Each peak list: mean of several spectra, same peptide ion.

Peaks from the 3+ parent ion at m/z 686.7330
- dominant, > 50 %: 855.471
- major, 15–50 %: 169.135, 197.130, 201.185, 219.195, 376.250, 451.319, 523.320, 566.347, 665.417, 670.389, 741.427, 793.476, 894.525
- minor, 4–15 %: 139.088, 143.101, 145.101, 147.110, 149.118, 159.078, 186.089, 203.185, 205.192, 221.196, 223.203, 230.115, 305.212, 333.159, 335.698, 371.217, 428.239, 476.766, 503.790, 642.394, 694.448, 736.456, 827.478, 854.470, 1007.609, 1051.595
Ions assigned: 855.471 b5; 451.319 y1; 169.135 internal PV-CO; 523.320 b2; 566.347 y2; 741.427 b4; 670.389 b3; 376.250 b1; 793.476 y5; 197.130 internal PV; 665.417 y3; 894.525 y6; 1007.609 y7; 186.089 internal AN; 1051.595 b7; 305.212 tag ion; 159.078 internal TG; 230.115 internal TGA; 736.456 y4; 333.159 internal FAN; 642.394 a3; 827.478 a5
Putative peptide: [iTRAQ8plex]-AFFANPVLTGAVDK[iTRAQ8plex]
Probability: 99%
Monoisotopic mass: 2057.1771 Da | Cleavages seen: 12 of 13 | Organism: Escherichia coli

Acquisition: The sample is from Escherichia coli. How were the ions fragmented? By HCD.